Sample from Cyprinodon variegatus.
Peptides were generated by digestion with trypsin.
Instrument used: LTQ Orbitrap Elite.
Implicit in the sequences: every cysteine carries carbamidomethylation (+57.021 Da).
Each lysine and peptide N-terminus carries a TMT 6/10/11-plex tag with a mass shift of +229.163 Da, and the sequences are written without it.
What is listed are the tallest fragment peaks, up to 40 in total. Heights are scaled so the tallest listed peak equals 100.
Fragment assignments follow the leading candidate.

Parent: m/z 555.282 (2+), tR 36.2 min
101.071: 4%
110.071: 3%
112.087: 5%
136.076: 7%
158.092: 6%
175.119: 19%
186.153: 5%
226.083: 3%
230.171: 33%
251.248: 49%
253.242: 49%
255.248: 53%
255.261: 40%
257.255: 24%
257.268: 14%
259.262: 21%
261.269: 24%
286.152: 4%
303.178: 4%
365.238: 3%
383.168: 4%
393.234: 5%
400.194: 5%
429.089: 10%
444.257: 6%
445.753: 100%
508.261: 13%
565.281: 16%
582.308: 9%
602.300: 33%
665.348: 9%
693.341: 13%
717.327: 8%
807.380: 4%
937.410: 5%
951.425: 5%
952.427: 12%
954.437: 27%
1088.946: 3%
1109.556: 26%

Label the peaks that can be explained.
175.119: y(1), 303.178: y(2), 602.300: y(5), 717.327: y(6), 393.234: b(1), 508.261: b(2), 565.281: b(3), 693.341: b(4), 807.380: b(5), 158.092: y(1)-NH3, 286.152: y(2)-NH3, 400.194: y(3)-NH3, 365.238: a(1), 665.348: a(4), 1109.556: precursor, 101.071: Imm-Q, 112.087: Imm-R-NH3, 136.076: Imm-Y, 230.171: tag ion

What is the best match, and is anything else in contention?
YDGQNQR
Confidence in the match: 0.99
Competing matches: -

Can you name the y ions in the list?
y1, y2, y5 and y6.